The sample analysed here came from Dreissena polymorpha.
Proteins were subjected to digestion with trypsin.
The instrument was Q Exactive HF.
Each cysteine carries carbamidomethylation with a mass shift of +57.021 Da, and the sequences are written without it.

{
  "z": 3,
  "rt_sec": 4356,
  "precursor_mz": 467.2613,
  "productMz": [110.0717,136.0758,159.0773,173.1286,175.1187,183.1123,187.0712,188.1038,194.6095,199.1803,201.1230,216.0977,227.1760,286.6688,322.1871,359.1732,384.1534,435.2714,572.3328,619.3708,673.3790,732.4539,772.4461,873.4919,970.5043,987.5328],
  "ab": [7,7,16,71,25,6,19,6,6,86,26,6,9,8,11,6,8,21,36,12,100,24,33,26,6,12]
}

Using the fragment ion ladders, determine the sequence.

The precursor ion at m/z 467.2613 carries charge 3+, so its neutral mass is 1398.762 Da.

Here is the y series, read from the C-terminus and starting from water plus a proton (19.018):
y1 175.1187: +156.1009 = R
y2 322.1871: +147.0684 = F
y3 435.2714: +113.0843 = L/I
y4 572.3328: +137.0614 = H
y5 673.3790: +101.0462 = T
y6 772.4461: +99.0671 = V
y7 873.4919: +101.0458 = T
y8 987.5328: +114.0409 = N
Gap from the last y ion to MH+: 412.24 = residues not identified by this step

These steps get as far as [gap 412.24]NTVTHLFR, leaving the gaps open. Read L as L or I.

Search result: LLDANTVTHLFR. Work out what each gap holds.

Gap 412.24 -> LLDA (412.232)
Total: 1398.762 Da calculated, 1398.762 Da from the precursor.

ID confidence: 0.99
Explained peaks: imm. H 110.0717, internal DA-CO 159.0773, internal TV-CO 173.1286, y1 175.1187, internal TV-H2O 183.1123, internal DA 187.0712, internal NT-CO 188.1038, a2 199.1803, internal TV 201.1230, internal NT 216.0977, b2 227.1760, y4^2 286.6688, y2 322.1871, y3 435.2714, y4 572.3328, y5 673.3790, y6 772.4461, y7 873.4919, y8-NH3 970.5043, y8 987.5328